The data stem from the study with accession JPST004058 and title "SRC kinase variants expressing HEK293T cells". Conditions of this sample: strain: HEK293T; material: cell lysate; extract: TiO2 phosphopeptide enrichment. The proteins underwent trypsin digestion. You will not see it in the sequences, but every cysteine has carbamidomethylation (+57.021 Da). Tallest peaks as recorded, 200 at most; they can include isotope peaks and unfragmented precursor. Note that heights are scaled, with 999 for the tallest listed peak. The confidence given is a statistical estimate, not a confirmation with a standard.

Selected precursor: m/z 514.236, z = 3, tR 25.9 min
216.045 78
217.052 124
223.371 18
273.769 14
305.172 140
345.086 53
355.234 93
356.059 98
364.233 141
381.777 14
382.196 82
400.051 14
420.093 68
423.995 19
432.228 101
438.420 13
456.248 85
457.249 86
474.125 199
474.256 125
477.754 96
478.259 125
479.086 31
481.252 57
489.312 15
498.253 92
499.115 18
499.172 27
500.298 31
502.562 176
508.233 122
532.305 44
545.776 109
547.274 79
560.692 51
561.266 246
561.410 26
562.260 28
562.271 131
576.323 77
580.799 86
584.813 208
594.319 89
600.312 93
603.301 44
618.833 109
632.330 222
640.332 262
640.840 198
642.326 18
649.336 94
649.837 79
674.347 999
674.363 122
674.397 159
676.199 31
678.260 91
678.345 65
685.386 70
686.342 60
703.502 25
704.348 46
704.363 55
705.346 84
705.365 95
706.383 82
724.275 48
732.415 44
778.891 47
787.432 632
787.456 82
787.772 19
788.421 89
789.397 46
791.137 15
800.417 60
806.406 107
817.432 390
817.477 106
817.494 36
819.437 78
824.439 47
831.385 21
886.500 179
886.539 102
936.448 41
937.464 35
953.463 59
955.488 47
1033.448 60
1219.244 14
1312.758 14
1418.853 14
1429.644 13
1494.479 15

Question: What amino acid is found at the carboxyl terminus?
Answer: Lysine, K.

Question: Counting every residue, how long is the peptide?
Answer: The peptide has 12 residues.

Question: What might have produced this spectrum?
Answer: Y(+79.97)ETIHLTEEPTK, 0.99

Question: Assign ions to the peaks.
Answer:
m/z 474.256: y4
m/z 603.301: y5
m/z 704.348: y6
m/z 817.432: y7
m/z 477.754: y8^2+
m/z 584.813: y10^2+
m/z 649.336: y11^2+
m/z 474.125: b3
m/z 724.275: b5
m/z 456.248: y4-H2O
m/z 686.342: y6-H2O
m/z 800.417: y7-NH3
m/z 937.464: y8-NH3
m/z 640.332: y11-H2O^2+
m/z 216.045: a1
m/z 345.086: a2
m/z 508.233: parent-H2O^3+
m/z 364.233: int IHL
m/z 649.837: y11^2+ isotope